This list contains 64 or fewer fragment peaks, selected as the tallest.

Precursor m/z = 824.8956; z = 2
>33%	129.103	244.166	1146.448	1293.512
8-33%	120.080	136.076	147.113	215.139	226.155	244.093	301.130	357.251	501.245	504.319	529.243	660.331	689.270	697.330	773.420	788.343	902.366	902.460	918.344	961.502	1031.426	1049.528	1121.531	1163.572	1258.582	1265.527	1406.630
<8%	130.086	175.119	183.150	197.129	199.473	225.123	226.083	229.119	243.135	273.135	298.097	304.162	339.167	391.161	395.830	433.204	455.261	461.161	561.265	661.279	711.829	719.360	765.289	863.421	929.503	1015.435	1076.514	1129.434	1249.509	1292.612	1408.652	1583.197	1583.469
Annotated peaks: Imm-F = 120.08 | y1 = 175.12 | a2 = 215.14 | b2-H2O = 225.12 | b2 = 243.14 | y2 = 304.16 | b3-H2O = 339.17 | int ENF = 391.16 | y3 = 433.20 | y4 = 561.27 | y5 = 660.33 | y6 = 773.42 | y7 = 902.46 | y8 = 1049.53 | y9 = 1163.57 | y10 = 1292.61
Putative peptide: EINENFEIVQEER
Confidence in the match: confident, 99%
Other candidates: -
Modified residues: none | Formula: C70H109N19O27 | Calculated mass: 1647.7740 Da | Error: +1.6 ppm | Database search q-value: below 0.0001 | Protein match: Transcription termination/antitermination protein NusA (nusA, A0A0B7GWF1) | Position in protein: 422-434 | Residues whose order the peaks leave open: E1-I2
Probable second peptide in the scan: IDYHC[Carbamidomethyl]VNEDFLPK, charge 2, m/z 825.39; its peaks: y1 = 147.11 | b2 = 229.12 | y2 = 244.17 | y3 = 357.25 | y4 = 504.32 | b4 = 529.24 | b5 = 689.27 | b6 = 788.34 | y8 = 961.50 | b8 = 1031.43 | y9 = 1121.53 | b9 = 1146.45 | y10 = 1258.58

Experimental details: Digestion enzyme: trypsin. What were the spectra measured on? Q Exactive.